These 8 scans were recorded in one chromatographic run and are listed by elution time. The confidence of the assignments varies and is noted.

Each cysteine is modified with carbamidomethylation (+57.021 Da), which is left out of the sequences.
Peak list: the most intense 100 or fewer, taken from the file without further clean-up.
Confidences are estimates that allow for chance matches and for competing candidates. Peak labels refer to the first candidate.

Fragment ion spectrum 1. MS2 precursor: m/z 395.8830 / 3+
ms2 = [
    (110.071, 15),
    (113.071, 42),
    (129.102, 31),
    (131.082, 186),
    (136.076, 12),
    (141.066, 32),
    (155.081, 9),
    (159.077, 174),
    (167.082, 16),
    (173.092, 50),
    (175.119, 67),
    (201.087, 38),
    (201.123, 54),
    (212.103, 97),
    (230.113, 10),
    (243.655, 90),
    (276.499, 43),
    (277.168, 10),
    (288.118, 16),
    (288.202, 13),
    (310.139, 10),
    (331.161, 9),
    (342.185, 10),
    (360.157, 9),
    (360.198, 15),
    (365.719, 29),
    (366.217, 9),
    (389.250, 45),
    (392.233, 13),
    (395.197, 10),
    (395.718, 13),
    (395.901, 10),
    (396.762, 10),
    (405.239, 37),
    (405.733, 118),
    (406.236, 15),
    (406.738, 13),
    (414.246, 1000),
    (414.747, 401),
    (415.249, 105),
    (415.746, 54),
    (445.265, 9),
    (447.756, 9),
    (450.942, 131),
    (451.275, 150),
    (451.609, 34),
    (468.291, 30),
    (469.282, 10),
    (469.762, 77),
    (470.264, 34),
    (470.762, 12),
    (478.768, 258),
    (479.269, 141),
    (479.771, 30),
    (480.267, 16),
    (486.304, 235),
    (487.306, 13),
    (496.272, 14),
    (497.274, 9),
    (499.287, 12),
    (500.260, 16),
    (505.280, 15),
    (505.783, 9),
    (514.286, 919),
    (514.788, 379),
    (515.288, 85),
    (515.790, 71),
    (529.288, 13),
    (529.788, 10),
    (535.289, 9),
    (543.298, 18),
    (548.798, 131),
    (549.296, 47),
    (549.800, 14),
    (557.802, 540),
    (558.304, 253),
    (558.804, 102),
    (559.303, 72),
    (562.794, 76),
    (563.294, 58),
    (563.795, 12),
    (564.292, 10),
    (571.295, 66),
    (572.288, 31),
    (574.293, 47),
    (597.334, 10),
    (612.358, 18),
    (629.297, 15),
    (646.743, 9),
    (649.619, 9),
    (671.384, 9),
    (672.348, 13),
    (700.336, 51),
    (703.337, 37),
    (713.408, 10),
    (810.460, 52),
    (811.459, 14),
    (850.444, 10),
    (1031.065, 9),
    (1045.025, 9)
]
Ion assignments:
175.119 y1
360.198 y4
365.719 y7^2
414.246 y8^2
478.768 y9^2
514.286 y10^2
557.802 y11^2
159.077 b2
230.113 b3
612.358 y6-NH3
713.408 y7-NH3
810.460 y8-NH3
405.239 y8-H2O^2
405.733 y8-NH3^2
469.762 y9-H2O^2
505.280 y10-H2O^2
548.798 y11-H2O^2
141.066 b2-H2O
212.103 b3-H2O
131.082 a2
173.092 internal-AE-CO
201.087 internal-AE
288.118 internal-SAE
468.291 internal-PTLR
366.217 y7^2 13C
406.236 y8-NH3^2 13C
406.738 y8-NH3^2 13C2
414.747 y8^2 13C
415.249 y8^2 13C2
415.746 y8^2 13C3
470.264 y9-H2O^2 13C
470.762 y9-H2O^2 13C2
479.269 y9^2 13C
479.771 y9^2 13C2
505.783 y10-H2O^2 13C
514.788 y10^2 13C
515.288 y10^2 13C2
515.790 y10^2 13C3
549.296 y11-H2O^2 13C
549.800 y11-H2O^2 13C2
558.304 y11^2 13C
558.804 y11^2 13C2
559.303 y11^2 13C3
811.459 y8-NH3 13C
ID: ASAEPTLRAGGR - 0.99
Taxon: Homo sapiens
Stretches of unproven order: T6-R8, A9-G11

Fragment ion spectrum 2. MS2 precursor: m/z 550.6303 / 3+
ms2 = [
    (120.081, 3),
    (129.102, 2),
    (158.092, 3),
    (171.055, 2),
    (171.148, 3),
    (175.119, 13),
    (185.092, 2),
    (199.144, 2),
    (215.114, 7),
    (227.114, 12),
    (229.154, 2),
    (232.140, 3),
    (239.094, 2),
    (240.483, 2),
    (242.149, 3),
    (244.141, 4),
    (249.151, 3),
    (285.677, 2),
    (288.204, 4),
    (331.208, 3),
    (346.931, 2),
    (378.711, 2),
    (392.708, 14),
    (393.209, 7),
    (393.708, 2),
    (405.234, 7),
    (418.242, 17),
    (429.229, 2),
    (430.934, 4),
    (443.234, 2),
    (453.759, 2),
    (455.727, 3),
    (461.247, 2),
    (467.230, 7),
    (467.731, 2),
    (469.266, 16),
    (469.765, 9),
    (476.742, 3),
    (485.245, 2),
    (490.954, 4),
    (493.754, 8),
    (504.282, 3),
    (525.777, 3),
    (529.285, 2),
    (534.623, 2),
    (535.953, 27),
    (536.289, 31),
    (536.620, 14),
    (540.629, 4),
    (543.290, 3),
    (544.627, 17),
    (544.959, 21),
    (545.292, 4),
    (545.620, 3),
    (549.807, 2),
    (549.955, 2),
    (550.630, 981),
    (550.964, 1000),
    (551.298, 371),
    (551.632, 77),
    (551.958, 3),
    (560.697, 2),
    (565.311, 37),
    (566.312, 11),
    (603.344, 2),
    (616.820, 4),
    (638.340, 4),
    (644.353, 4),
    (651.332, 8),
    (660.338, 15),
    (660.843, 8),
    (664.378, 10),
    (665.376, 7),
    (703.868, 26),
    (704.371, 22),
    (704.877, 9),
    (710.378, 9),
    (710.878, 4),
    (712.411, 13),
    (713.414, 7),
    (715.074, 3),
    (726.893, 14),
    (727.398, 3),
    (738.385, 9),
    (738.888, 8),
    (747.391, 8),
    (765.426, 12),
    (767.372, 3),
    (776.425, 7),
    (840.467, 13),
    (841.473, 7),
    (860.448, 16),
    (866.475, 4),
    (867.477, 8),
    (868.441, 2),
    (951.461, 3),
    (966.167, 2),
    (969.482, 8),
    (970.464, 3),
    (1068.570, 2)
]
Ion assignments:
175.119 y1
232.140 y2
331.208 y3
418.242 y4
565.311 y5
664.378 y6
765.426 y7
866.475 y8
703.868 y13^2
244.141 b2
249.151 b4^2
392.708 b7^2
443.234 b8^2
493.754 b9^2
543.290 b10^2
616.820 b11^2
660.338 b12^2
738.385 b14^2
158.092 y1-NH3
215.114 y2-NH3
227.114 b2-NH3
638.340 b6-NH3
969.482 b9-NH3
485.245 b9-NH3^2
651.332 b12-H2O^2
544.627 precursor-H2O^3
544.959 precursor-NH3^3
550.630 precursor^3
120.081 Imm-F
393.209 b7^2 13C
393.708 b7^2 13C2
545.292 precursor-NH3^3 13C
550.964 precursor^3 13C
551.298 precursor^3 13C2
551.632 precursor^3 13C3
566.312 y5 13C
660.843 b12^2 13C
665.376 y6 13C
704.371 y13^2 13C
704.877 y13^2 13C2
738.888 b14^2 13C
ID: SRPRTGETTVFSVGR - 0.99
Taxon: Homo sapiens
Stretches of unproven order: S1-R2, P3-R4, T5-E7

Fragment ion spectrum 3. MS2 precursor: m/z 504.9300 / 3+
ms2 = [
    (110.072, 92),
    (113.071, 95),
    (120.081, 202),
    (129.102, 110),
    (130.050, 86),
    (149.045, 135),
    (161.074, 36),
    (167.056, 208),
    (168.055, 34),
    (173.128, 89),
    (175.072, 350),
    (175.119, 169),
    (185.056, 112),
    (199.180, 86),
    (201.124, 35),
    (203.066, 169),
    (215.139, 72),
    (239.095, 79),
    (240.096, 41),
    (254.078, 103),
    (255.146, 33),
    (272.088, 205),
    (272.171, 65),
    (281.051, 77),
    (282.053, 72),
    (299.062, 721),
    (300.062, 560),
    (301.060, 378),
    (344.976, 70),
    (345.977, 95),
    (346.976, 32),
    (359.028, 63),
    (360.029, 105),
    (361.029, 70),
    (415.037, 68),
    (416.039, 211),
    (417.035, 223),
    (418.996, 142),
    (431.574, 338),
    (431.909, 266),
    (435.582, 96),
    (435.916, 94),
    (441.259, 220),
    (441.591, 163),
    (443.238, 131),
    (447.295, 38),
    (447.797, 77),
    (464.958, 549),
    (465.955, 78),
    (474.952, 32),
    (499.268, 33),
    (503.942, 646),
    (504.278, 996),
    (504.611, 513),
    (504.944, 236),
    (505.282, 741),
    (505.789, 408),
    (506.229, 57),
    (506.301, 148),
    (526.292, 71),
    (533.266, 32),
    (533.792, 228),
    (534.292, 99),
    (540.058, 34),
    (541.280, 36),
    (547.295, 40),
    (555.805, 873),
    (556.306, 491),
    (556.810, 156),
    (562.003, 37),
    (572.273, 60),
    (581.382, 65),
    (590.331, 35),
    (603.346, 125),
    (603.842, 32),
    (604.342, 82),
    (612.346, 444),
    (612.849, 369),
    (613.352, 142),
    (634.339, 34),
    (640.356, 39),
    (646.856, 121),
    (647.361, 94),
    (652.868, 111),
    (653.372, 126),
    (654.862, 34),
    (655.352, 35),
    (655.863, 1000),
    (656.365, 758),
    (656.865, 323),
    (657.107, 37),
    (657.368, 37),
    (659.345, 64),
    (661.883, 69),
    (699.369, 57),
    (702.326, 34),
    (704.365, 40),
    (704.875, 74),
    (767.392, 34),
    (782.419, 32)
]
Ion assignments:
175.119 y1
272.171 y2
443.238 y4
572.273 y5
555.805 y10^2
612.346 y11^2
655.863 y12^2
203.066 b2
255.146 y2-NH3
547.295 y10-NH3^2
603.346 y11-H2O^2
646.856 y12-H2O^2
185.056 b2-H2O
272.088 b3-H2O
175.072 a2
556.306 y10^2 13C
556.810 y10^2 13C2
603.842 y11-H2O^2 13C
612.849 y11^2 13C
613.352 y11^2 13C2
647.361 y12-H2O^2 13C
656.365 y12^2 13C
656.865 y12^2 13C2
657.368 y12^2 13C3
ID: DSSLTPRALEGNPR - 0.99
Taxon: Homo sapiens
Stretches of unproven order: D1-S2, T5-L9, G11-N12

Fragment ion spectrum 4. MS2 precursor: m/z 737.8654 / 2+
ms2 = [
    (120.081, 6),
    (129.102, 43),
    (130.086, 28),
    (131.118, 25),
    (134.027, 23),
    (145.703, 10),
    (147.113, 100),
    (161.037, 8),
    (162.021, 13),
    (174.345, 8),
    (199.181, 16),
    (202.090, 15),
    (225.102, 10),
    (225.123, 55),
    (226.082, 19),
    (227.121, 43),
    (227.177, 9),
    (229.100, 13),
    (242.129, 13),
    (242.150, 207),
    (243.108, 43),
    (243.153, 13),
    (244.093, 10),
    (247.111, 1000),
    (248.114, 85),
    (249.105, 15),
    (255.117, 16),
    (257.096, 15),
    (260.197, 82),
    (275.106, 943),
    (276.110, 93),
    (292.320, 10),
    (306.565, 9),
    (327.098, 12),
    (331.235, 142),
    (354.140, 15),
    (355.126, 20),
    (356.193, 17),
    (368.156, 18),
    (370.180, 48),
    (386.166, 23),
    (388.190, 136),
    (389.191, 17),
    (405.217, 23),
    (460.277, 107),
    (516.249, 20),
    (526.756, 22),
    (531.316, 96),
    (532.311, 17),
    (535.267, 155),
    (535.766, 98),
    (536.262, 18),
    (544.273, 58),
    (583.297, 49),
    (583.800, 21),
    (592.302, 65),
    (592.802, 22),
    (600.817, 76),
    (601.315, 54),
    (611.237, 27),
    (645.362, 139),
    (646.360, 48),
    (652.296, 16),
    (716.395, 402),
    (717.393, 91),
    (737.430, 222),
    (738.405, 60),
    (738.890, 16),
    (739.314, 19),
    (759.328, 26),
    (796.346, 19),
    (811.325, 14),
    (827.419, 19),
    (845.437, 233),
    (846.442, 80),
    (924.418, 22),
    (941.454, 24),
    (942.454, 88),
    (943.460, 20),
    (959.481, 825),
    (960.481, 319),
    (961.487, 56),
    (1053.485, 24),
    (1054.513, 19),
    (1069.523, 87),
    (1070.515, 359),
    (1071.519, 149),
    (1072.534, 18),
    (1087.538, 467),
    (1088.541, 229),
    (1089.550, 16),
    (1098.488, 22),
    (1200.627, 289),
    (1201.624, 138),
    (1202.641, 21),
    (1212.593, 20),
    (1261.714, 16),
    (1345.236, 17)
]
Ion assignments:
147.113 y1
260.197 y2
331.235 y3
460.277 y4
531.316 y5
645.362 y6
716.395 y7
845.437 y8
959.481 y9
1087.538 y10
544.273 y10^2
1200.627 y11
600.817 y11^2
129.102 y1-H2O
130.086 y1-NH3
827.419 y8-H2O
942.454 y9-NH3
1069.523 y10-H2O
1070.515 y10-NH3
535.267 y10-H2O^2
592.302 y11-NH3^2
199.181 internal-II-CO
226.082 internal-NE-H2O
227.177 internal-II
242.150 internal-IQ
243.108 internal-QN
244.093 internal-NE
356.193 internal-IQN
386.166 internal-EANA
243.153 internal-IQ 13C
535.766 y10-H2O^2 13C
592.802 y11-NH3^2 13C
601.315 y11^2 13C
646.360 y6 13C
717.393 y7 13C
846.442 y8 13C
943.460 y9-NH3 13C
960.481 y9 13C
961.487 y9 13C2
1071.519 y10-NH3 13C
1088.541 y10 13C
1089.550 y10 13C2
1201.624 y11 13C
ID: CIIQNEANAEALK picked at isotope +1 - 0.90
Taxon: Homo sapiens
Stretches of unproven order: C1-I2

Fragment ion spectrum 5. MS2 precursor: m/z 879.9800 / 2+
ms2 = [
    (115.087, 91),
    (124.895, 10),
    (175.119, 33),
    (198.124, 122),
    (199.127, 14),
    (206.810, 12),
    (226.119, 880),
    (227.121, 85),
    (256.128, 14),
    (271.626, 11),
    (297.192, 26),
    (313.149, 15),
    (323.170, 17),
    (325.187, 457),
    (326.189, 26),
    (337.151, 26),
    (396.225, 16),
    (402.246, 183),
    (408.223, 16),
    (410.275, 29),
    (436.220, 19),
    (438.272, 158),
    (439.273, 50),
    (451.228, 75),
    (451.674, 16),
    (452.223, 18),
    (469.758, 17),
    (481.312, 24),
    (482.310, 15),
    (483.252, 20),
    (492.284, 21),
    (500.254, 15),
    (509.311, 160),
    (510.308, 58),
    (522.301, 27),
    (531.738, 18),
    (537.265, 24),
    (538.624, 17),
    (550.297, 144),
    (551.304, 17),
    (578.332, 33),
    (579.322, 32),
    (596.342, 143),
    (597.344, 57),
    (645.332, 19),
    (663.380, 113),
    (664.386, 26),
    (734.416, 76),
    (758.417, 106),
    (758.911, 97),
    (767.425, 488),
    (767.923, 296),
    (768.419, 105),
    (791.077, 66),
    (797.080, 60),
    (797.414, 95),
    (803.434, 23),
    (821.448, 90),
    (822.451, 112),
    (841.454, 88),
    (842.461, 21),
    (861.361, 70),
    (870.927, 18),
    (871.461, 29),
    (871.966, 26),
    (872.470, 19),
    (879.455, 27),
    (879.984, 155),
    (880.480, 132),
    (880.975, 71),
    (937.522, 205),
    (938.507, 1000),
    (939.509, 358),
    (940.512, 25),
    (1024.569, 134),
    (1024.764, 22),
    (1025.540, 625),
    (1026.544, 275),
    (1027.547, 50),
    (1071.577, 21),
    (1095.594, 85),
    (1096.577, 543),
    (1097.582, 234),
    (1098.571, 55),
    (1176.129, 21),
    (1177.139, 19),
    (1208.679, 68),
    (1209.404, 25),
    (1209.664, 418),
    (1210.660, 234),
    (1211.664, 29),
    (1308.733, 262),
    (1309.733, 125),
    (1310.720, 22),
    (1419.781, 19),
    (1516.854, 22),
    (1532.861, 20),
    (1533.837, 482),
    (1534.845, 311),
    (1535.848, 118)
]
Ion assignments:
175.119 y1
402.246 y4
645.332 y6
841.454 y8
938.507 y9
469.758 y9^2
1025.540 y10
1096.577 y11
1209.664 y12
1308.733 y13
1533.837 y15
767.425 y15^2
226.119 b2
323.170 b3
451.228 b4
550.297 b5
663.380 b6
734.416 b7
821.448 b8
500.254 y5-NH3
758.417 y15-H2O^2
822.451 y16-H2O^2
803.434 b8-H2O
198.124 a2
522.301 a5
871.461 precursor-NH3^2
879.984 precursor^2
256.128 internal-ASP
325.187 internal-PQV
438.272 internal-PQVL
509.311 internal-PQVLA
537.265 internal-PPVQN[Deamidated]
596.342 internal-PQVLAS
199.127 a2 13C
227.121 b2 13C
326.189 internal-PQV 13C
439.273 internal-PQVL 13C
551.304 b5 13C
597.344 internal-PQVLAS 13C
664.386 b6 13C
758.911 y15-H2O^2 13C
767.923 y15^2 13C
768.419 y15^2 13C2
842.461 y8 13C
871.966 precursor-NH3^2 13C
872.470 precursor-NH3^2 13C2
880.480 precursor^2 13C
880.975 precursor^2 13C2
939.509 y9 13C
940.512 y9 13C2
1026.544 y10 13C
1027.547 y10 13C2
1097.582 y11 13C
1210.660 y12 13C
1211.664 y12 13C2
1309.733 y13 13C
1534.845 y15 13C
1535.848 y15 13C2
ID: PQPQVLASPPVQN[Deamidated]GGLR - 0.95
Taxon: Homo sapiens
Stretches of unproven order: P1-Q2, P10-V11, Q12-N13, G14-L16

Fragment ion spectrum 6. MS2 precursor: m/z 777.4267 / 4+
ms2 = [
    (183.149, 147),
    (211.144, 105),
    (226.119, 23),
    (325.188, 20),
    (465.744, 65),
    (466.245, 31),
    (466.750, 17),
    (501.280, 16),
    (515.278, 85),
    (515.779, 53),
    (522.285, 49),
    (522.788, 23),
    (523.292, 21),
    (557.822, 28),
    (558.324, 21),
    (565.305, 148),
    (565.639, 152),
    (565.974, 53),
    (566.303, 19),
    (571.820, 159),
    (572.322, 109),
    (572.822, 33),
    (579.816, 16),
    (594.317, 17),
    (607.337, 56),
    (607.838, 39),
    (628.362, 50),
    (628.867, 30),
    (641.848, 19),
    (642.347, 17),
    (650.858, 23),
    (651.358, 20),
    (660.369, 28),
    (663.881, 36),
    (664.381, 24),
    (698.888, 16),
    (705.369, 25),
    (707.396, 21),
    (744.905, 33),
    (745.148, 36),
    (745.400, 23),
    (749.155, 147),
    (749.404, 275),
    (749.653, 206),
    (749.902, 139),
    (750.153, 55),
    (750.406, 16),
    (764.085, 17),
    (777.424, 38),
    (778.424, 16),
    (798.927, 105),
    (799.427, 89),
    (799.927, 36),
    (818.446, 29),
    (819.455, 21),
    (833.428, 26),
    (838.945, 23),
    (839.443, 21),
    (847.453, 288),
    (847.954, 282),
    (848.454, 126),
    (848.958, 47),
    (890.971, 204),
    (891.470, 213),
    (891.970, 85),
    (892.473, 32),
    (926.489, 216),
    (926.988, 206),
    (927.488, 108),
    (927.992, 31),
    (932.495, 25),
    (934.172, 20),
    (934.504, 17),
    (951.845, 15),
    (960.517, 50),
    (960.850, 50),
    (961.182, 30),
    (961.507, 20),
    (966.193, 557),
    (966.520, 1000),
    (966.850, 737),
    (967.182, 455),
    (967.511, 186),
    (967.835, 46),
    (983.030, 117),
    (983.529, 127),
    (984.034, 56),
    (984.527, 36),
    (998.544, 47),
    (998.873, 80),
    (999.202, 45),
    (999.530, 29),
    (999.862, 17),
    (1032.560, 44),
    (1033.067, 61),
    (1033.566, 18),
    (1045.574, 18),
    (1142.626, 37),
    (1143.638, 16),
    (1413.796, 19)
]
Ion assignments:
660.369 y6
579.816 y11^2
798.927 y15^2
847.453 y16^2
565.305 y16^3
890.971 y17^2
594.317 y17^3
926.489 y18^2
983.030 y19^2
1032.560 y20^2
966.193 y27^3
998.544 y28^3
749.155 y28^4
211.144 b2
818.446 b7
522.285 b9^2
1142.626 b10
571.820 b10^2
628.362 b11^2
663.881 b12^2
1413.796 b13
707.396 b13^2
838.945 y16-NH3^2
698.888 b13-NH3^2
183.149 a2
777.424 precursor^4
226.119 internal-PQ
325.188 internal-PQV
705.369 internal-PPERPQ
522.788 b9^2 13C
523.292 b9^2 13C2
565.639 y16^3 13C
565.974 y16^3 13C2
566.303 y16^3 13C3
572.322 b10^2 13C
572.822 b10^2 13C2
628.867 b11^2 13C
664.381 b12^2 13C
749.404 y28^4 13C
749.653 y28^4 13C2
749.902 y28^4 13C3
799.427 y15^2 13C
799.927 y15^2 13C2
819.455 b7 13C
839.443 y16-NH3^2 13C
847.954 y16^2 13C
848.454 y16^2 13C2
848.958 y16^2 13C3
891.470 y17^2 13C
891.970 y17^2 13C2
892.473 y17^2 13C3
926.988 y18^2 13C
927.488 y18^2 13C2
927.992 y18^2 13C3
966.520 y27^3 13C
966.850 y27^3 13C2
967.182 y27^3 13C3
983.529 y19^2 13C
984.034 y19^2 13C2
998.873 y28^3 13C
999.202 y28^3 13C2
999.530 y28^3 13C3
1033.067 y20^2 13C
1033.566 y20^2 13C2
1143.638 b10 13C
ID: LPPERPQPQVLASPPVQNGGLRDSSLTPR - 0.90
Taxon: Homo sapiens
Stretches of unproven order: P3-Q7, P8-Q9, P15-N18, G19-D23, S24-R29

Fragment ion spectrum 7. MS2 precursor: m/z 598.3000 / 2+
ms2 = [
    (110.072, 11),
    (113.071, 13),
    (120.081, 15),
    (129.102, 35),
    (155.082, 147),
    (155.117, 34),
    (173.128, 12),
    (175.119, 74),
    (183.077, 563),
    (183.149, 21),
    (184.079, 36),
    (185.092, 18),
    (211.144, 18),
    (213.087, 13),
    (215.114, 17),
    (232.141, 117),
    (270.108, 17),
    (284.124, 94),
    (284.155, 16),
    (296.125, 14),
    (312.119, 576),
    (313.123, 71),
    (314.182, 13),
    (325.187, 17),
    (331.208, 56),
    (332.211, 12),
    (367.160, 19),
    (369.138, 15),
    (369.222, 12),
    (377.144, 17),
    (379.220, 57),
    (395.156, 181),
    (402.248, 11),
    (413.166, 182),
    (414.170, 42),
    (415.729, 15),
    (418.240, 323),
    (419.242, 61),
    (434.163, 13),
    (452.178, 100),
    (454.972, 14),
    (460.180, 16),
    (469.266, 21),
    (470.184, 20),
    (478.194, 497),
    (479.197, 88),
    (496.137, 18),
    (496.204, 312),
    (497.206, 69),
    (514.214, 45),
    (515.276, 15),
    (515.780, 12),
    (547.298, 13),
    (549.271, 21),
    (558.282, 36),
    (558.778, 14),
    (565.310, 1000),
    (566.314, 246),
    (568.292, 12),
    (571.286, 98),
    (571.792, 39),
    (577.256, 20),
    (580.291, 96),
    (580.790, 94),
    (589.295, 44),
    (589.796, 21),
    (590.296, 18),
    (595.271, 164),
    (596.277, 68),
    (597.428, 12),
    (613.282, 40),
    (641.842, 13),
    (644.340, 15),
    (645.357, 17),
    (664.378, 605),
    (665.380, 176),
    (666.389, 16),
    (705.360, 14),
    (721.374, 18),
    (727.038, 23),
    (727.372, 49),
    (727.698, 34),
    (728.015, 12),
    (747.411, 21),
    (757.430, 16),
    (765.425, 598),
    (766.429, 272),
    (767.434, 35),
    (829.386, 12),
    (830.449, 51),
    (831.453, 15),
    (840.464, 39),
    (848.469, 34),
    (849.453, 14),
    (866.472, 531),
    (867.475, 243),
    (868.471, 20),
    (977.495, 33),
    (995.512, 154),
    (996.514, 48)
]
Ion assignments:
175.119 y1
232.141 y2
331.208 y3
418.240 y4
565.310 y5
664.378 y6
765.425 y7
866.472 y8
995.512 y9
215.114 y2-NH3
314.182 y3-NH3
547.298 y5-H2O
747.411 y7-H2O
848.469 y8-H2O
849.453 y8-NH3
183.077 b2-H2O
312.119 b3-H2O
413.166 b4-H2O
514.214 b5-H2O
613.282 b6-H2O
589.295 precursor-H2O^2
120.081 Imm-F
184.079 b2-H2O 13C
313.123 b3-H2O 13C
332.211 y3 13C
414.170 b4-H2O 13C
419.242 y4 13C
566.314 y5 13C
589.796 precursor-H2O^2 13C
590.296 precursor-H2O^2 13C2
665.380 y6 13C
666.389 y6 13C2
766.429 y7 13C
767.434 y7 13C2
867.475 y8 13C
868.471 y8 13C2
996.514 y9 13C
ID: [Acetyl]-TGETTVFSVGR - 0.99
Taxon: Homo sapiens
Stretches of unproven order: T1-G2

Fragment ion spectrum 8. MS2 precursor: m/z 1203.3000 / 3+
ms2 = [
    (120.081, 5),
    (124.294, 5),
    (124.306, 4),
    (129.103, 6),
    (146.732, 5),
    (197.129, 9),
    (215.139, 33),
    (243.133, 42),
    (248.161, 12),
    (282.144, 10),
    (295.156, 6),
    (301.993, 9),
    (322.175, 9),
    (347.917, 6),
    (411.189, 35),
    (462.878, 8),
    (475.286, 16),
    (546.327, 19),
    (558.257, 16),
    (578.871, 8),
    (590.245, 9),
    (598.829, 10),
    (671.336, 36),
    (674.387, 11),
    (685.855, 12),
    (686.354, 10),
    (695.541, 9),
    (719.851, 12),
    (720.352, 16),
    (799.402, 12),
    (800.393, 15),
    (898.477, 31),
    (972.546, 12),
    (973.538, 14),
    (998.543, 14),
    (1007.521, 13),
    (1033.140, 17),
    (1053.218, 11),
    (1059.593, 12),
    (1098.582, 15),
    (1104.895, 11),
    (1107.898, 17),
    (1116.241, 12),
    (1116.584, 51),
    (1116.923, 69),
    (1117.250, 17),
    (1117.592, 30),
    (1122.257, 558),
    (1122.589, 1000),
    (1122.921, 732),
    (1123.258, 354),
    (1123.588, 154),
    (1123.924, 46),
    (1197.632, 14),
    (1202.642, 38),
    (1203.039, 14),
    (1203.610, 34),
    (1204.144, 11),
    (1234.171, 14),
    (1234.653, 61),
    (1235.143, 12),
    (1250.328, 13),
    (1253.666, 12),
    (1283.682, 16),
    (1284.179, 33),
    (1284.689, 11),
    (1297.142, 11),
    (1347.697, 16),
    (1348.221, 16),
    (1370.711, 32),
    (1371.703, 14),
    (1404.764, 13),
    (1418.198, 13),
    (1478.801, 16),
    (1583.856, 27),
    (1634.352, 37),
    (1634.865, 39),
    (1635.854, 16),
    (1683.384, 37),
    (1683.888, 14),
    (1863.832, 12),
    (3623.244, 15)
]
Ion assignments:
248.161 y2
475.286 y5
546.327 y6
674.387 y7
972.546 y11
1059.593 y12
598.829 y13^2
1283.682 y14
1370.711 y15
685.855 y15^2
1234.653 y25^2
1284.179 y26^2
1348.221 y27^2
1404.764 y28^2
1683.384 y33^2
1122.589 y33^3
243.133 b2
800.393 b7
1418.198 b27^2
129.103 y1-H2O
322.175 b3-H2O
215.139 a2
1197.632 precursor-NH3^3
282.144 internal-PPS
411.189 internal-PPSE
558.257 internal-PPSEF
120.081 Imm-F
686.354 y15^2 13C
1122.921 y33^3 13C
1123.258 y33^3 13C2
1123.588 y33^3 13C3
1284.689 y26^2 13C
1371.703 y15 13C
1683.888 y33^2 13C
ID: ELPPSEFLQVAEATWLVLN[Deamidated]VSSHSGAAVQAAGVTK - 0.60 / ELPPSEFLQ[Deamidated]VAEATWLVLNVSSHSGAAVQAAGVTK - 0.25 / something else - 0.15
Taxon: Homo sapiens

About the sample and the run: Sample: Homo sapiens. The protein sample was treated with trypsin for digestion. Fragmentation was carried out by HCD.